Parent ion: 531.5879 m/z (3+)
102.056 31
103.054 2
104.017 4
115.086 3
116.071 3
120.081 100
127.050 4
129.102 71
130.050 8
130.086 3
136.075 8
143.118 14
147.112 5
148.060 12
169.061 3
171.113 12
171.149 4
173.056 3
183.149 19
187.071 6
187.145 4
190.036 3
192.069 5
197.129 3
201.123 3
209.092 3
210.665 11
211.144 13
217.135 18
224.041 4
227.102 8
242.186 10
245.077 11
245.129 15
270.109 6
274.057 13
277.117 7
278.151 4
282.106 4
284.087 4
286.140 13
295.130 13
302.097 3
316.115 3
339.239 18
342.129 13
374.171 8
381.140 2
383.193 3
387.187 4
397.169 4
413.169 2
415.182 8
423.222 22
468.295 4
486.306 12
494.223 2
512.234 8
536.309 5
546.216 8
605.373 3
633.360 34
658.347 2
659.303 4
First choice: VADEPFEGDPLKFE (99%)
Monoisotopic mass: 1591.7406 Da; Precursor mass error: +0.8 ppm; Matched intensity: 73%; Bonds covered: 10 of 13; Protein's organism: Bacillus subtilis; Observed mass: 1591.742 Da
Matched peaks: y1+ at 148.060; y2+ at 295.130; y3+ at 423.222; y4+ at 536.309; y5+ at 633.360; b2+ at 171.113; b3+ at 286.140; b4+ at 415.182; b5+ at 512.234; b6+ at 659.303; y1-H2O+ at 130.050; y2-H2O+ at 277.117; b4-H2O+ at 397.169; b5-H2O+ at 494.223; a2+ at 143.118; a4+ at 387.187; int GD at 173.056; int PL-CO at 183.149; int AD at 187.071; int EP-H2O at 209.092; int PL at 211.144; int PF-CO at 217.135; int EP at 227.102; int LK at 242.186; int DE at 245.077; int PF at 245.129; int GDP at 270.109; int EGD-H2O at 284.087; int EGD at 302.097; int ADE at 316.115; int PLK at 339.239; int DEP at 342.129; int EPF at 374.171; int GDPL at 383.193; int ADEP at 413.169; int PLKF at 486.306; int PFEGD at 546.216; Imm-E at 102.056; Imm-F at 120.081

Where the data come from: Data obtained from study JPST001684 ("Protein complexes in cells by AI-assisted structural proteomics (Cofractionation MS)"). The sample was sourced from Bacillus subtilis subsp. subtilis str. 168. Sample conditions: strain: 168. Digestion: trypsin. Acquired on Q Exactive.